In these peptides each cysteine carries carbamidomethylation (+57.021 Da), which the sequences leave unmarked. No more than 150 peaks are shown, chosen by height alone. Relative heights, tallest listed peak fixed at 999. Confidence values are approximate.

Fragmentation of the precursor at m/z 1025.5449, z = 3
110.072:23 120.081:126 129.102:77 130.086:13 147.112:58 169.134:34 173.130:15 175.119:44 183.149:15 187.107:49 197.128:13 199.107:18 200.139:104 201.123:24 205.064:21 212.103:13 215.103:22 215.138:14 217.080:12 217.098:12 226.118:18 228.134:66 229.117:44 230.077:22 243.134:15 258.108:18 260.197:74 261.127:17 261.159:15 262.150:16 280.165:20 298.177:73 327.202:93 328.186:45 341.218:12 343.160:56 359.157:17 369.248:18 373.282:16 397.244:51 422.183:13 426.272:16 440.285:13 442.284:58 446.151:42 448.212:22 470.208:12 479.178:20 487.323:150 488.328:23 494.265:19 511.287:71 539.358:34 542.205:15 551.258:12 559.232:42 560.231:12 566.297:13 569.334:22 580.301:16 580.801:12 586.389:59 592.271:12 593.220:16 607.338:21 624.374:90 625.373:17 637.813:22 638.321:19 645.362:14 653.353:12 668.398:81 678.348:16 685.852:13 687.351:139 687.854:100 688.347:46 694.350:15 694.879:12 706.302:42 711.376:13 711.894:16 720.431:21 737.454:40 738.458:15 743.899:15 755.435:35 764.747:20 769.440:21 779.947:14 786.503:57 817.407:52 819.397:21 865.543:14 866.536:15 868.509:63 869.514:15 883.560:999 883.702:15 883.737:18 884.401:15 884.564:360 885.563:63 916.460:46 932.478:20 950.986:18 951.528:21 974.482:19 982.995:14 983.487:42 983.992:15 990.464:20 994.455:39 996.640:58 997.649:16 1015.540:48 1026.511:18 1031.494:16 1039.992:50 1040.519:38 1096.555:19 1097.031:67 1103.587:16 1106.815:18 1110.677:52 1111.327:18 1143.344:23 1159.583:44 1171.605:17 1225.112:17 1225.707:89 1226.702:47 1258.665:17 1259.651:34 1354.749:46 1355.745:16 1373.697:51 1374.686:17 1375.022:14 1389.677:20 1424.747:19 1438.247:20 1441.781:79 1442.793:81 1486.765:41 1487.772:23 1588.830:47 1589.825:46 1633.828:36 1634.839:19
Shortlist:
* VPTKLESLM[Oxidation]GSVDLFSEDNIPSLVNILK - 99%
Molecular formula: C137H228N32O45S; Monoisotopic mass: 3073.6257 Da; Mass error: -4.2 ppm; Explained intensity: 69%; Bond coverage: 24 of 27; Source protein: Myb-binding protein 1A (Mybbp1a, Q7TPV4); Precursor neutral mass: 3073.613 Da; Order not shown by the fragments: V1-P2, G10-S11, S22-L23
Peaks accounted for:
147.112 → y1
260.197 → y2
373.282 → y3
487.323 → y4
586.389 → y5
786.503 → y7
883.560 → y8
442.284 → y8^2
996.640 → y9
1110.677 → y10
1225.707 → y11
1354.749 → y12
1441.781 → y13
1588.830 → y14
197.128 → b2
298.177 → b3
426.272 → b4
539.358 → b5
668.398 → b6
755.435 → b7
868.509 → b8
1015.540 → b9
1159.583 → b11
580.301 → b11^2
1258.665 → b12
1373.697 → b13
687.351 → b13^2
1486.765 → b14
743.899 → b14^2
1633.828 → b15
1039.992 → b19^2
1096.555 → b20^2
129.102 → y1-18
130.086 → y1-17
865.543 → y8-18
866.536 → y8-17
1424.747 → y13-17
1259.651 → y23-18^2
280.165 → b3-18
678.348 → b13-18^2
916.460 → b17-18^2
974.482 → b18-17^2
1031.494 → b19-17^2
169.134 → a2
187.107 → SV internal
199.107 → PT internal
200.139 → NI-28 internal
201.123 → SL internal
205.064 → M[Oxidation]G internal
215.103 → VD internal
215.138 → LE-28 internal
217.080 → ES internal
228.134 → NI internal
229.117 → DL internal
230.077 → DN internal
243.134 → LE internal
261.127 → LM[Oxidation] internal
261.159 → LF internal
327.202 → PTK internal
328.186 → VDL internal
341.218 → NIL internal
343.160 → DNI internal
359.157 → GSVD internal
397.244 → PSLV internal
440.285 → PTKL internal
446.151 → SEDN internal
479.178 → FSED internal
511.287 → PSLVN internal
120.081 → immonium F
488.328 → y4 iso1
580.801 → b11^2 iso1
687.854 → b13^2 iso1
869.514 → b8 iso1
997.649 → y9 iso1
1226.702 → y11 iso1
1355.745 → y12 iso1
1442.793 → y13 iso1
1487.772 → b14 iso1
1589.825 → y14 iso1
1634.839 → b15 iso1

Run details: The material is from Mus musculus. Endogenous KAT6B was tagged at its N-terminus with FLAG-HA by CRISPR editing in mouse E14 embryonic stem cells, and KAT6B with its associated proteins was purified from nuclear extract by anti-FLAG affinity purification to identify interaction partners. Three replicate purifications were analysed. The sample was digested using trypsin. Spectra were recorded on Orbitrap Fusion Lumos using HCD fragmentation.